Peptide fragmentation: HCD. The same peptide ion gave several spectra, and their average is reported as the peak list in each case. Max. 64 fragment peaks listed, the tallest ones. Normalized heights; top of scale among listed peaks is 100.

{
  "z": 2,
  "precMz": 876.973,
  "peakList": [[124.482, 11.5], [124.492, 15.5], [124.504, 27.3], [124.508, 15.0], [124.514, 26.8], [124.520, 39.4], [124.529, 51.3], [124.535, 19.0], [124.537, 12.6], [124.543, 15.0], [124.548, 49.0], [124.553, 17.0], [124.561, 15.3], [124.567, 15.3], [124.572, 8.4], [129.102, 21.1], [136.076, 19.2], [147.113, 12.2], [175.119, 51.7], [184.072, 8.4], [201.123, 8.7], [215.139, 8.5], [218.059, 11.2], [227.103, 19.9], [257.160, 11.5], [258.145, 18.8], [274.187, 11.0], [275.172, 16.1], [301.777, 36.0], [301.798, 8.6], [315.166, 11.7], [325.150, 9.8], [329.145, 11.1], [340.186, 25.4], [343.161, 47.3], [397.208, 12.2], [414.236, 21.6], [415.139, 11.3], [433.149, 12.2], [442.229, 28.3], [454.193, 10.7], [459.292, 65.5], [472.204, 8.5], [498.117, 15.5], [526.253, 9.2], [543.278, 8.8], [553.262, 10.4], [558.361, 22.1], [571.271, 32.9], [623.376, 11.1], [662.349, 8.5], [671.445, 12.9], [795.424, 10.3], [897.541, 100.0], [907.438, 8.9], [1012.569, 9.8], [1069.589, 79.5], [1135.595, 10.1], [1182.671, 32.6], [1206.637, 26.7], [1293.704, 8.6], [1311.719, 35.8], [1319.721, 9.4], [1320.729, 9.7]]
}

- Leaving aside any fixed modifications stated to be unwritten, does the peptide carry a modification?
  Yes. Modification list: methylation on I15.

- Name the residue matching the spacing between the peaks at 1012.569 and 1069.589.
  Spacing 57.020 -> glycine (G), residue mass 57.021.

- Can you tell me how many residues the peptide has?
  17 residues.

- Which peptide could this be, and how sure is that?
  GDLGVEIGDPELVGI(me)QK (0.99)

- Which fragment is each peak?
  y(1)-H2O (129.102) | y(1) (147.113) | internal PE (227.103) | y(2)-H2O (257.160) | a(3) (258.145) | y(2) (275.172) | a(4) (315.166) | b(4)-H2O (325.150) | internal PEL (340.186) | b(4) (343.161) | a(5) (414.236) | b(5) (442.229) | y(4) (459.292) | a(6) (543.278) | b(6)-H2O (553.262) | y(5) (558.361) | b(6) (571.271) | internal PELVGI(me) (623.376) | y(6) (671.445) | y(8) (897.541) | y(9) (1012.569) | y(10) (1069.589) | y(11) (1182.671) | y(12)-H2O (1293.704) | y(12) (1311.719)

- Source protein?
  Pyruvate kinase II (pykA, P21599), residues 251 to 267.

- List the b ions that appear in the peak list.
  b4, b5 and b6.

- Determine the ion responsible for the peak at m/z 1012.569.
  m/z: 1012.569 | Ion: y(9) | Description: the last 9 residues (DPELVGIQK), charge 1+